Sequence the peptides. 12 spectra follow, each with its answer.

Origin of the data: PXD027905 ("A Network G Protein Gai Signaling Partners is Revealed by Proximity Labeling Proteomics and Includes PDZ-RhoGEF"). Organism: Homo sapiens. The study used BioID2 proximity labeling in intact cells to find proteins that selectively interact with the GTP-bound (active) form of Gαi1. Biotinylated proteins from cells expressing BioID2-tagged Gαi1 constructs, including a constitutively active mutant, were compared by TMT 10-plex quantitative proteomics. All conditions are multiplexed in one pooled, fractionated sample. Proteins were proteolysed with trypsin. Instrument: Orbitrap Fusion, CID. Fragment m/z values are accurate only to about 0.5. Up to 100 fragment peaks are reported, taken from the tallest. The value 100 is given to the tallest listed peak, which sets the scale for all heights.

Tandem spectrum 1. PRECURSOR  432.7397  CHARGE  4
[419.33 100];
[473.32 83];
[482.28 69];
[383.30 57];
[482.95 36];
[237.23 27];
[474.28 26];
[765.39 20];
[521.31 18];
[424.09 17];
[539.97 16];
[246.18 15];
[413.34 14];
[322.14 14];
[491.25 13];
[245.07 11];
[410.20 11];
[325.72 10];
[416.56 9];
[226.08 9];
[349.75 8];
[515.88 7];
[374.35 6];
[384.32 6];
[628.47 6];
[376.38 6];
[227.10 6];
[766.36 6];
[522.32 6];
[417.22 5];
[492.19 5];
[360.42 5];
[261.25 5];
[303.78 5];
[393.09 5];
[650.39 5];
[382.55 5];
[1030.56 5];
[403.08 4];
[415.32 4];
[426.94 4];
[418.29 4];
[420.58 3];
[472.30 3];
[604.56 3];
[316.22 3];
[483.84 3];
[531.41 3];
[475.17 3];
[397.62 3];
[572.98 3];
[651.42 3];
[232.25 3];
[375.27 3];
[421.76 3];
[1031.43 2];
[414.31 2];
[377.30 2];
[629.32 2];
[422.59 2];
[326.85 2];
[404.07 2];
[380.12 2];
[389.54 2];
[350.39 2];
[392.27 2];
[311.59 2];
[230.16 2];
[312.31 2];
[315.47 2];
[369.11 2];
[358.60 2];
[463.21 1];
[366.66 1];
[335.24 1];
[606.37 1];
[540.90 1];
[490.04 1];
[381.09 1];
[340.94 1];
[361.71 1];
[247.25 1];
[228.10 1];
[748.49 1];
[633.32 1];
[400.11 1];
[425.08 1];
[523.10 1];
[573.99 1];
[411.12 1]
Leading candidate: (+229.16)-YQEDPPAPQPK(+229.16)
Conf.: secure
Modified residues: a TMT 6/10/11-plex tag on the N-terminus and a TMT 6/10/11-plex tag on K11 | Intensity explained: 49%
Fragment annotation: 473.32: y2; 482.28: y7 2+; 383.30: b4 2+; 237.23: y2 2+; 474.28: y2 iso1; 765.39: b4; 521.31: b2; 539.97: y8 2+; 325.72: b3 2+; 349.75: y4 2+; 515.88: b7 2+; 628.47: b9 2+; 376.38: y1; 766.36: b4 iso1; 522.32: b2 iso1; 650.39: b3; 1030.56: b7; 604.56: y9 2+; 1031.43: b7 iso1; 377.30: y1 iso1

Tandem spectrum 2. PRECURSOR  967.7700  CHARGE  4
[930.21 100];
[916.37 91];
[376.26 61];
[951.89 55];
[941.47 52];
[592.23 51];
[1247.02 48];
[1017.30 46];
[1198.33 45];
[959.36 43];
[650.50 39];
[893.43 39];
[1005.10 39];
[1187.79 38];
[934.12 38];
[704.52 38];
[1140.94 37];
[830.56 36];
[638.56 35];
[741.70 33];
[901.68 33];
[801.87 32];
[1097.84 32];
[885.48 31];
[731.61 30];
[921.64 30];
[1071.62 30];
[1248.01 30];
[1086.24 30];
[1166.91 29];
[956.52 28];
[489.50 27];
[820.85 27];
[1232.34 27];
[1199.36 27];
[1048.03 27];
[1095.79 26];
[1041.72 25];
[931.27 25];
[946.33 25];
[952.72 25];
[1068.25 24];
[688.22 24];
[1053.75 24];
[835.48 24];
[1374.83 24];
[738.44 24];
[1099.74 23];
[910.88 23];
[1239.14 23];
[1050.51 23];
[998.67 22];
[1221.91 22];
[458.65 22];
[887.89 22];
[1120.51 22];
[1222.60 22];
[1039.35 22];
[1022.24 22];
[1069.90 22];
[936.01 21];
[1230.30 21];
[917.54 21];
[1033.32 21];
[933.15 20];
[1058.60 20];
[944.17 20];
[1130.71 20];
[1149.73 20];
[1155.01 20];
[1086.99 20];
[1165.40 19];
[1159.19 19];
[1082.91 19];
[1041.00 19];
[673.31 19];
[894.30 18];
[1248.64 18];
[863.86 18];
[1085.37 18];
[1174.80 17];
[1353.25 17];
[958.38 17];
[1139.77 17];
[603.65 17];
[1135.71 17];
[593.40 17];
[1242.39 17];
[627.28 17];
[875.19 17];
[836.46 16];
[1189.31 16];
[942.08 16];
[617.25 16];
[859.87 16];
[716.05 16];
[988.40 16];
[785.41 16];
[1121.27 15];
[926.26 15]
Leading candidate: (+229.16)-FSGAPNLPVYVVDC(+57.02)SSSGTSILTGSAIQVQNIK(+229.16)
Conf.: probable
Modified residues: a TMT 6/10/11-plex tag on the N-terminus, carbamidomethylation on C14 and a TMT 6/10/11-plex tag on K33 | Intensity explained: 25%
Fragment annotation: 930.21: y16 2+; 916.37: b7; 376.26: y1; 592.23: b4; 1017.30: y18 2+; 1198.33: y21 2+; 1140.94: y20 2+; 830.56: y5; 901.68: y15 2+; 731.61: y4; 1071.62: y7; 489.50: y2; 1374.83: b11; 917.54: b7 iso1; 958.38: y6; 593.40: b4 iso1; 785.41: b6-H2O

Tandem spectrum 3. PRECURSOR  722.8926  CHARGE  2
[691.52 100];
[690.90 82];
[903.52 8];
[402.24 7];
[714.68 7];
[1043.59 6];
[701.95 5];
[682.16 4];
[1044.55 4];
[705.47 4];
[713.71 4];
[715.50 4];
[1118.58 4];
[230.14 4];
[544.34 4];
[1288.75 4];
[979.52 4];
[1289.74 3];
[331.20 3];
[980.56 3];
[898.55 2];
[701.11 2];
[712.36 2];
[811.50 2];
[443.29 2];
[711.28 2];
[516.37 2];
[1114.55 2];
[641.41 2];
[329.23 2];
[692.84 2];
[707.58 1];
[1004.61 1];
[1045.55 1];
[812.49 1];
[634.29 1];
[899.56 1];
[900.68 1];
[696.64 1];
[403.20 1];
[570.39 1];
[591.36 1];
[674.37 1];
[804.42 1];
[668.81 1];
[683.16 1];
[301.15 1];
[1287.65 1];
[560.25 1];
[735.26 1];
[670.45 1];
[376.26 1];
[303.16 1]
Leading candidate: (+229.16)-TAPAAAVSPM(+15.99)QR
Conf.: probable
Modified residues: a TMT 6/10/11-plex tag on the N-terminus and oxidation on M10 | Intensity explained: 12%
Fragment annotation: 402.24: b2; 1043.59: y10; 1044.55: y10 iso1; 331.20: b1; 898.55: b8; 712.36: b6; 811.50: b7; 1114.55: y11; 641.41: b5; 812.49: b7 iso1; 634.29: y5; 899.56: b8 iso1; 403.20: b2 iso1

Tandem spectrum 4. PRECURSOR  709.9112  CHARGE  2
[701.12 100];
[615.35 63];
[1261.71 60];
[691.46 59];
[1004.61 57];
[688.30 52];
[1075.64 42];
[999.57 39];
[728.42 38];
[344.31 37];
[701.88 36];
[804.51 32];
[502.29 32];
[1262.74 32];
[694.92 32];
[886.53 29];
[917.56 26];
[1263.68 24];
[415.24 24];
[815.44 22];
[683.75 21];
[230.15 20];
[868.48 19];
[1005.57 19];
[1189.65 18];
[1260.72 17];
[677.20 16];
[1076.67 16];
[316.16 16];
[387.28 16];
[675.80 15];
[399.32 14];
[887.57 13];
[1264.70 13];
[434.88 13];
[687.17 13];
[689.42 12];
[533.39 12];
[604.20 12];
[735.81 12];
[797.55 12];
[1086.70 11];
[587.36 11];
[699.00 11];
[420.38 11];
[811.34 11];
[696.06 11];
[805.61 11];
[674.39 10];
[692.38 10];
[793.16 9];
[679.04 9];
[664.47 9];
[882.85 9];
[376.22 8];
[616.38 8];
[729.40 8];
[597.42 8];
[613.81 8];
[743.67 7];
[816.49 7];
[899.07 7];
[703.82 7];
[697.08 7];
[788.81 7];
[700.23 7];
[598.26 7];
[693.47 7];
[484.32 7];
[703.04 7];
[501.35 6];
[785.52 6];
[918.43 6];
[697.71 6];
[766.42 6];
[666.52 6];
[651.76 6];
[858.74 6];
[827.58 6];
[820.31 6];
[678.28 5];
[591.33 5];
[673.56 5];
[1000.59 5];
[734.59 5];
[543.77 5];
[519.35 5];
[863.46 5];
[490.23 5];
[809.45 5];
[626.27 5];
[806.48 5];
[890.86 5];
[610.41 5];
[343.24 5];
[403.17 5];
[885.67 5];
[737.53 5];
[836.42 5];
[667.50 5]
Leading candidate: (+229.16)-NASLISALSTGR
Conf.: secure
Modified residues: a TMT 6/10/11-plex tag on the N-terminus | Intensity explained: 55%
Fragment annotation: 701.12: p-H2O 2+; 615.35: b4; 691.46: y7; 1004.61: y10; 1075.64: y11; 999.57: b8; 728.42: b5; 344.31: b1; 804.51: y8; 502.29: b3; 886.53: b7; 917.56: y9; 415.24: b2; 815.44: b6; 868.48: b7-H2O; 1005.57: y10 iso1; 1076.67: y11 iso1; 316.16: a1 or y3-NH3; 387.28: a2; 887.57: b7 iso1; 533.39: y5; 604.20: y6; 797.55: b6-H2O; 1086.70: b9; 587.36: a4 or y6-NH3; 420.38: y4; 805.61: y8 iso1; 674.39: y7-NH3; 692.38: y7 iso1; 616.38: b4 iso1; 729.40: b5 iso1; 597.42: b4-H2O; 816.49: b6 iso1; 484.32: b3-H2O; 918.43: y9 iso1; 1000.59: b8 iso1; 403.17: y4-NH3

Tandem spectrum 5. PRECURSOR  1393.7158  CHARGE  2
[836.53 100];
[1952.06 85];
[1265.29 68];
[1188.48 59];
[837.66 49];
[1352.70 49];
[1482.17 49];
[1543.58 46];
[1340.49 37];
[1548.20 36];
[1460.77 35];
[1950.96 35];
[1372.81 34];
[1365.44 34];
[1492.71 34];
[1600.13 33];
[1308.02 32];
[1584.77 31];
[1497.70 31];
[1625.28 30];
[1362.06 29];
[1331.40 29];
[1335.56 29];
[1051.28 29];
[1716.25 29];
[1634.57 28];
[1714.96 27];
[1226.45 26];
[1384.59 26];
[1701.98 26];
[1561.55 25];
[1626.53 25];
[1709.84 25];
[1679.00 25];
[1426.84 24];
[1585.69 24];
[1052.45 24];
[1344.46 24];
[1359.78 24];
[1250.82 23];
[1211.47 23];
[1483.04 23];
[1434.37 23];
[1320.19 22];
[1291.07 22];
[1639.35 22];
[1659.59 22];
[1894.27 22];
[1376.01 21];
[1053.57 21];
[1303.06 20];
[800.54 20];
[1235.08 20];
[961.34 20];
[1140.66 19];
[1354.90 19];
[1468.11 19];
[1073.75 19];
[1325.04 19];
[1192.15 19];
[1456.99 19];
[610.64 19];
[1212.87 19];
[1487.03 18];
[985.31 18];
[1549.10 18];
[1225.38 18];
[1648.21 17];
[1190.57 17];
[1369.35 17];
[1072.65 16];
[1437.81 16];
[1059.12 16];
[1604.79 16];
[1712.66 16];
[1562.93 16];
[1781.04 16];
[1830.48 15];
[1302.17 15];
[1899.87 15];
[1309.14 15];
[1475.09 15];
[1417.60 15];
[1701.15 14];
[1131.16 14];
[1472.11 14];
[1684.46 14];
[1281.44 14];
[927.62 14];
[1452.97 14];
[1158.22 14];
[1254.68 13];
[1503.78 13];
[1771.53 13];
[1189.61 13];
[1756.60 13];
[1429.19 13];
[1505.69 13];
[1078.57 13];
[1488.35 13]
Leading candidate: (+229.16)-QDLITC(+57.02)LDTASNFLEPEFSK(+229.16)
Conf.: probable
Modified residues: a TMT 6/10/11-plex tag on the N-terminus, carbamidomethylation on C6 and a TMT 6/10/11-plex tag on K20 | Intensity explained: 17%
Fragment annotation: 836.53: y5; 1188.48: b8; 837.66: y5 iso1; 1950.96: b15; 1497.70: y11; 1384.59: p-H2O 2+; 1561.55: b12; 1426.84: y10; 800.54: b5; 1073.75: b7; 1189.61: b8 iso1; 1078.57: y7

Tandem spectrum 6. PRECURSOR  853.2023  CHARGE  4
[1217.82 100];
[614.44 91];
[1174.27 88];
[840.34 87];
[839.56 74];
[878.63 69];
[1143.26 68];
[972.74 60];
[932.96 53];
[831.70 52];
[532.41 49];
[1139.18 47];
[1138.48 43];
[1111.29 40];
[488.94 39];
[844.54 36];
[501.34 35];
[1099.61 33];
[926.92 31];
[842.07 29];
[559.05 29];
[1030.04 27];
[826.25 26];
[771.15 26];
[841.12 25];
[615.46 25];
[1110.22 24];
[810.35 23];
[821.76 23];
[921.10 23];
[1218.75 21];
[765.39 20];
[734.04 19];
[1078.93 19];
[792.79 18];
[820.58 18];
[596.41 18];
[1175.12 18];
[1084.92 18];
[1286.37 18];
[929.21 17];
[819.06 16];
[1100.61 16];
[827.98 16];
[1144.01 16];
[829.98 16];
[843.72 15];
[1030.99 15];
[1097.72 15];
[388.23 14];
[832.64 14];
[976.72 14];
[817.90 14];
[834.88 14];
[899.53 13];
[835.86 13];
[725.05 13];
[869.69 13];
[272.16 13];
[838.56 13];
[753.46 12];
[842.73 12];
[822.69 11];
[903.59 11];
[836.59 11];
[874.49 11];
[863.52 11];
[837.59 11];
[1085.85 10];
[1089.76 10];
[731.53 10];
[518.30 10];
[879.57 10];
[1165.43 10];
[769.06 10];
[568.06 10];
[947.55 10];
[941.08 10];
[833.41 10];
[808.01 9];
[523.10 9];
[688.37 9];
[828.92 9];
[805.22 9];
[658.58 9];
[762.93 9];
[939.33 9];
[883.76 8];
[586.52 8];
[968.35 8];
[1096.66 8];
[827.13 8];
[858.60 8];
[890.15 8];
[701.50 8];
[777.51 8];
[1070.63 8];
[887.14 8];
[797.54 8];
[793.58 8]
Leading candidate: (+229.16)-SALIPQHSAGC(+57.02)DSTPTTK(+229.16)PQWSLELAR
Conf.: secure
Modified residues: a TMT 6/10/11-plex tag on the N-terminus, carbamidomethylation on C11 and a TMT 6/10/11-plex tag on K18 | Intensity explained: 46%
Fragment annotation: 1217.82: y20 2+; 614.44: b4; 1174.27: y19 2+; 839.56: b6; 878.63: y13 2+; 972.74: y15 2+; 932.96: y23 3+; 532.41: b8 2+; 1138.48: y18 2+; 488.94: b7 2+; 501.34: b3; 1099.61: y9; 926.92: b16 2+; 1030.04: y16 2+; 615.46: b4 iso1; 1110.22: y17 2+; 734.04: b12 2+; 596.41: b4-H2O or b10 2+; 1286.37: y21 2+; 929.21: y14 2+; 1100.61: y9 iso1; 827.98: b14 2+; 388.23: b2; 976.72: b7; 874.49: y7; 568.06: b9 2+; 688.37: y6; 777.51: b13 2+; 797.54: b19-H2O 3+

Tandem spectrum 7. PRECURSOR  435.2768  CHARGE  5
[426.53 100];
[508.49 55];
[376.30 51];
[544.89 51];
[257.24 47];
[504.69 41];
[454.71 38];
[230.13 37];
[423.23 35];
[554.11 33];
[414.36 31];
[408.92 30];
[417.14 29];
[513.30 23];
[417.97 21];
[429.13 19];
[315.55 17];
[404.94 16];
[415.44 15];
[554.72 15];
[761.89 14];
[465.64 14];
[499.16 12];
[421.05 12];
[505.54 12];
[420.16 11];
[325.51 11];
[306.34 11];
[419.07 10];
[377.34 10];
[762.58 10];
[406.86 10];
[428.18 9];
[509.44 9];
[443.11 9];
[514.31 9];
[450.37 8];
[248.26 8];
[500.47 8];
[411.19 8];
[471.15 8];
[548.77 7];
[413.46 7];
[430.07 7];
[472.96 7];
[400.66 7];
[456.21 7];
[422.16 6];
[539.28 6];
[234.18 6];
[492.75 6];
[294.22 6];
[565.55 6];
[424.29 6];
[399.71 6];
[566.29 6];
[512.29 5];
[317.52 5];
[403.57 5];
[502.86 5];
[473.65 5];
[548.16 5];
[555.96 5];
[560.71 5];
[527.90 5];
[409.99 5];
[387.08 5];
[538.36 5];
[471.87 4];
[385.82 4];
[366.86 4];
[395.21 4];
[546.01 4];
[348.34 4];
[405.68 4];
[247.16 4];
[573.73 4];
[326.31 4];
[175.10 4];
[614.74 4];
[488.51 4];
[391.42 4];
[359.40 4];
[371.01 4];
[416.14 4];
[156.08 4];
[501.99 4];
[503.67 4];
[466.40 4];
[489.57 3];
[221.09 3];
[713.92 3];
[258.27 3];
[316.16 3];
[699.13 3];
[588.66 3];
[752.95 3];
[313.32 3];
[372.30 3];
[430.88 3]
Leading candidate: (+229.16)-K(+229.16)K(+229.16)PPQQQHHK(+229.16)
Conf.: probable
Modified residues: a TMT 6/10/11-plex tag on the N-terminus, a TMT 6/10/11-plex tag on K1, a TMT 6/10/11-plex tag on K2 and a TMT 6/10/11-plex tag on K10 | Intensity explained: 23%
Fragment annotation: 508.49: b7 3+; 376.30: y1; 257.24: y2 2+; 423.23: b5 3+; 554.11: b8 3+; 513.30: y2; 761.89: b7 2+; 377.34: y1 iso1; 514.31: y2 iso1

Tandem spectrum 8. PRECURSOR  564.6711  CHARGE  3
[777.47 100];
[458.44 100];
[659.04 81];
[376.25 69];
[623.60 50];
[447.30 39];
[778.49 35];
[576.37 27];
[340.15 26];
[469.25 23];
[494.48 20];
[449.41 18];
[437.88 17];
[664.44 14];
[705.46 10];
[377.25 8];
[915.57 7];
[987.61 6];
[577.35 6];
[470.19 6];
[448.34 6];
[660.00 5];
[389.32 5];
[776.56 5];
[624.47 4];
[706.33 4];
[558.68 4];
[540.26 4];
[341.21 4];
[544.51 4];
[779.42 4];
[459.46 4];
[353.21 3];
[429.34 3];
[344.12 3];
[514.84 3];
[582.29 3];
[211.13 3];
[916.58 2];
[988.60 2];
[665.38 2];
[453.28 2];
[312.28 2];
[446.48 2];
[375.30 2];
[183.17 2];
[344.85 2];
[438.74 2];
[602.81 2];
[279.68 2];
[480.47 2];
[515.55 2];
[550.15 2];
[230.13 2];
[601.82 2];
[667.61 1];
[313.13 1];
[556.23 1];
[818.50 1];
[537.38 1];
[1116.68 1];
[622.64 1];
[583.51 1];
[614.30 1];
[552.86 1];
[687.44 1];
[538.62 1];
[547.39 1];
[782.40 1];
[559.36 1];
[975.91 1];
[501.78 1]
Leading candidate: (+229.16)-TSFVLPLEEAK(+229.16)
Conf.: secure
Modified residues: a TMT 6/10/11-plex tag on the N-terminus and a TMT 6/10/11-plex tag on K11 | Intensity explained: 81%
Fragment annotation: 777.47: b5; 458.44: y6 2+; 659.04: b10 2+; 376.25: y1; 623.60: b9 2+; 447.30: y2; 778.49: b5 iso1; 576.37: y3; 494.48: b7 2+; 449.41: y6-H2O 2+; 437.88: b6 2+; 664.44: b4; 705.46: y4; 377.25: y1 iso1; 915.57: y6; 987.61: b7; 577.35: y3 iso1; 448.34: y2 iso1; 389.32: b5 2+; 706.33: y4 iso1; 353.21: y4 2+; 514.84: y7 2+; 916.58: y6 iso1; 988.60: b7 iso1; 665.38: b4 iso1; 818.50: y5; 1116.68: b8

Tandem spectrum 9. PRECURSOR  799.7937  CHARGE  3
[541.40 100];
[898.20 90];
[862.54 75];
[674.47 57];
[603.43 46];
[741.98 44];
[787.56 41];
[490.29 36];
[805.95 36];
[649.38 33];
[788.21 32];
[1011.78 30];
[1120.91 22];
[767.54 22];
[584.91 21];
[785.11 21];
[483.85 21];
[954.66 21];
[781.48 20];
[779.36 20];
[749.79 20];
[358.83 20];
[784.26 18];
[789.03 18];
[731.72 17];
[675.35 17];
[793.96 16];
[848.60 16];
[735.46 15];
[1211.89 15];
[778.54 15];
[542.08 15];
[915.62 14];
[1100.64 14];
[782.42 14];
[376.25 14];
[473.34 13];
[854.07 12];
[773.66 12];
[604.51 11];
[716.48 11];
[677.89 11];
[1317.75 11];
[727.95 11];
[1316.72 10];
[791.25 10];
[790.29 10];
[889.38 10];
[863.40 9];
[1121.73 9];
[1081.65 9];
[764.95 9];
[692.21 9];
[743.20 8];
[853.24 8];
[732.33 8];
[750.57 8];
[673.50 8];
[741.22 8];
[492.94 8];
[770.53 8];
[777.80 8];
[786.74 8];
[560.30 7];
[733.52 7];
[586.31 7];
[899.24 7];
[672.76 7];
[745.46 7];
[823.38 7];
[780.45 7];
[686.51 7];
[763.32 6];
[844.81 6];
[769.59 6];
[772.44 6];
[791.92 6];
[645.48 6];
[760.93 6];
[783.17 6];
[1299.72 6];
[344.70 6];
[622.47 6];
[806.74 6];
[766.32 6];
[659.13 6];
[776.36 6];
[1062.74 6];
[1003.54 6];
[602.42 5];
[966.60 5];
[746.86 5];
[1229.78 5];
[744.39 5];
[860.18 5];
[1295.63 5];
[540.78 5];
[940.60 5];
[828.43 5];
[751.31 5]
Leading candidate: (+229.16)-K(+229.16)ELHDSEGQQLALNK(+229.16)
Conf.: secure
Modified residues: a TMT 6/10/11-plex tag on the N-terminus, a TMT 6/10/11-plex tag on K1 and a TMT 6/10/11-plex tag on K15 | Intensity explained: 57%
Fragment annotation: 541.40: b5 2+; 898.20: b12 2+; 862.54: b11 2+; 674.47: y4; 603.43: y3; 741.98: b9 2+; 787.56: y5; 490.29: y2; 805.95: b10 2+; 649.38: b7 2+; 1011.78: b14 2+; 584.91: b6 2+; 785.11: y12 2+; 483.85: b4 2+; 954.66: b13 2+; 358.83: b2 2+; 675.35: y4 iso1; 793.96: p-H2O 3+; 915.62: y6; 1100.64: y8; 376.25: y1; 473.34: y2-NH3; 604.51: y3 iso1; 716.48: b2 or y11 2+; 677.89: b8 2+; 1317.75: y10 iso1; 1316.72: y10; 1081.65: b5; 770.53: y5-NH3; 769.59: y5-H2O; 659.13: y10 2+; 966.60: b4; 1229.78: y9

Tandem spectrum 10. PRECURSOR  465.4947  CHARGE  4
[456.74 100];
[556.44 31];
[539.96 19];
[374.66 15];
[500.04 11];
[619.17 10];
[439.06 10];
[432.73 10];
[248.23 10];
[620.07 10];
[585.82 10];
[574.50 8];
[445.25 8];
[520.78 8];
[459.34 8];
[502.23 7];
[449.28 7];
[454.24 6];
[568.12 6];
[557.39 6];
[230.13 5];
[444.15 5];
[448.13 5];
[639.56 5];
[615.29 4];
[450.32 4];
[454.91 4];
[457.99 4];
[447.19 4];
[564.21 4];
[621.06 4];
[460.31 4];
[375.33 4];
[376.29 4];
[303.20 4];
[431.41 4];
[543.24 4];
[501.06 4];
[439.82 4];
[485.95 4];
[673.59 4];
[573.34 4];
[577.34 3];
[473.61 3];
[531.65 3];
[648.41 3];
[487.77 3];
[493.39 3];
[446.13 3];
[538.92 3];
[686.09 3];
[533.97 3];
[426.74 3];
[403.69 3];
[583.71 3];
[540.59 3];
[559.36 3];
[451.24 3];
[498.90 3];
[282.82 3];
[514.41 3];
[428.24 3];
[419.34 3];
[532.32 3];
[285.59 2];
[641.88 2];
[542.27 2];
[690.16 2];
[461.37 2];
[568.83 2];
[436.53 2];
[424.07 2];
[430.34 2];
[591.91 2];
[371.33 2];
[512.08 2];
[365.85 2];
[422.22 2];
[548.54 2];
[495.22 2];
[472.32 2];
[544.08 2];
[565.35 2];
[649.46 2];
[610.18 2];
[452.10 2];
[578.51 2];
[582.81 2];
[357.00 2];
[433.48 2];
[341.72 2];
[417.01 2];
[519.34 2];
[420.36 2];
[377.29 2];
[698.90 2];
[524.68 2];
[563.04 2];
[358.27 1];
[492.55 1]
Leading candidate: (+229.16)-SLFFHHIPSTC(+57.02)QR
Conf.: probable
Modified residues: a TMT 6/10/11-plex tag on the N-terminus and carbamidomethylation on C11 | Intensity explained: 16%
Fragment annotation: 556.44: b7 2+; 374.66: y6 2+; 500.04: y8 2+ or b6 2+; 432.73: b9 3+; 564.21: y4; 303.20: y2; 577.34: b3; 430.34: b2; 565.35: y4 iso1; 578.51: b3 iso1

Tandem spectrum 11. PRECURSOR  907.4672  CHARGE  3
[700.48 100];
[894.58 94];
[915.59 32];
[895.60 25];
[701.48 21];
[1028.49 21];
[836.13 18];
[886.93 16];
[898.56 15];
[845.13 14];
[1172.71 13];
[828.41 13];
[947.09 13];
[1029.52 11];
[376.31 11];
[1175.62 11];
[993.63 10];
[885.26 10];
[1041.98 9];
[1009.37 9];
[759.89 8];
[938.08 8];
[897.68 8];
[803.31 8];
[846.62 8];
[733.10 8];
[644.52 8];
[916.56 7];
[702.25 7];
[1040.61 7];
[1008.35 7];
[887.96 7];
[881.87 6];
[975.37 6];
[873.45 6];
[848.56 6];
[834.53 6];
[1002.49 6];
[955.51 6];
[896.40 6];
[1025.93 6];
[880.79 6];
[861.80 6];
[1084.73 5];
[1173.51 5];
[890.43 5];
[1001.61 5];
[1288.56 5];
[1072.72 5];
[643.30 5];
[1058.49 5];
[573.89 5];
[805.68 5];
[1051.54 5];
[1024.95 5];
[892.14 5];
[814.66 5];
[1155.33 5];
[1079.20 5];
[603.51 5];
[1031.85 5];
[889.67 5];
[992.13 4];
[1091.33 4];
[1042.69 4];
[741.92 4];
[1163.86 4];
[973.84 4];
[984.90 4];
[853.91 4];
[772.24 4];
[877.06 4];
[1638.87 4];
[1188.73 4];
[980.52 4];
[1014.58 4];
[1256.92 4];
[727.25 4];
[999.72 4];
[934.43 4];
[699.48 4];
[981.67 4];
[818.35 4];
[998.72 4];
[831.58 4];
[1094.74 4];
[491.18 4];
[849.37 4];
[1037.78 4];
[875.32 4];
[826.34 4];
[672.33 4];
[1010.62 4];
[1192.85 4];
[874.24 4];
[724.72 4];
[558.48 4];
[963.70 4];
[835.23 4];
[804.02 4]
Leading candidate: (+229.16)-YSSC(+57.02)STIFLDDSTVSQPNLK(+229.16)
Conf.: secure
Modified residues: a TMT 6/10/11-plex tag on the N-terminus, carbamidomethylation on C4 and a TMT 6/10/11-plex tag on K20 | Intensity explained: 45%
Fragment annotation: 700.48: y4; 894.58: b14-H2O 2+ or y14-H2O 2+; 915.59: y6; 701.48: y4 iso1; 1028.49: b7; 898.56: y6-NH3; 845.13: b13-H2O 2+; 828.41: y5; 947.09: b15 2+; 1029.52: b7 iso1; 376.31: y1; 1175.62: b8; 759.89: b11 2+; 938.08: b15-H2O 2+; 916.56: y6 iso1; 603.51: y3; 853.91: b13 2+; 1014.58: y7

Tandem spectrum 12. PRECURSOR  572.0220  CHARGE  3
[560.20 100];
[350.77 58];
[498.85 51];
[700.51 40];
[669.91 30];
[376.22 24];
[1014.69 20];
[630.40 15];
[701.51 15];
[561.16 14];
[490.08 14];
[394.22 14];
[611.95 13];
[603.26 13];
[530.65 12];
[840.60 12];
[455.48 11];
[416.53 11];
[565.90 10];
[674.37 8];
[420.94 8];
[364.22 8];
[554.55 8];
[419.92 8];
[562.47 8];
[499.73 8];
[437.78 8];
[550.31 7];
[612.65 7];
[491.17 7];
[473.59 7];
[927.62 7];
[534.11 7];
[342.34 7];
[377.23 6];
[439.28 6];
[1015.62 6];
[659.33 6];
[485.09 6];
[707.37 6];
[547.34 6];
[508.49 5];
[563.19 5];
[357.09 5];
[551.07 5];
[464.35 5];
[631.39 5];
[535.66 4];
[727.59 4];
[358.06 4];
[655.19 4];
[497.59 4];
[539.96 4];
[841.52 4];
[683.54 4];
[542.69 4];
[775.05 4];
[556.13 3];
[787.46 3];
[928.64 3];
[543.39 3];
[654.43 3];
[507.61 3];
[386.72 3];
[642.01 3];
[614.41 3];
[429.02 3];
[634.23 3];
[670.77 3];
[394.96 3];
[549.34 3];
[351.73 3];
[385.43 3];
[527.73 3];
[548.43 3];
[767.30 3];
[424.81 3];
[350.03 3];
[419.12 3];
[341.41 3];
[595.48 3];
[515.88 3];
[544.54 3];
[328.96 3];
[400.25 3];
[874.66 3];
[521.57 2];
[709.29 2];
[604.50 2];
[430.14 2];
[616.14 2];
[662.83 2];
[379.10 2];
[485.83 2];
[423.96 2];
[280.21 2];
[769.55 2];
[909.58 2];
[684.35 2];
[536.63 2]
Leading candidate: (+229.16)-TVSLPLSSPNIK(+229.16)
Conf.: secure
Modified residues: a TMT 6/10/11-plex tag on the N-terminus and a TMT 6/10/11-plex tag on K12 | Intensity explained: 42%
Fragment annotation: 350.77: y4 2+; 498.85: b8-H2O 2+; 700.51: y4; 669.91: b11 2+; 376.22: y1; 1014.69: b8; 630.40: b4; 701.51: y4 iso1; 394.22: y5 2+; 840.60: b6; 455.48: b7-H2O 2+; 420.94: b6 2+; 364.22: b5 2+; 927.62: b7; 377.23: y1 iso1; 1015.62: b8 iso1; 631.39: b4 iso1; 841.52: b6 iso1; 787.46: y5; 928.64: b7 iso1; 769.55: y5-H2O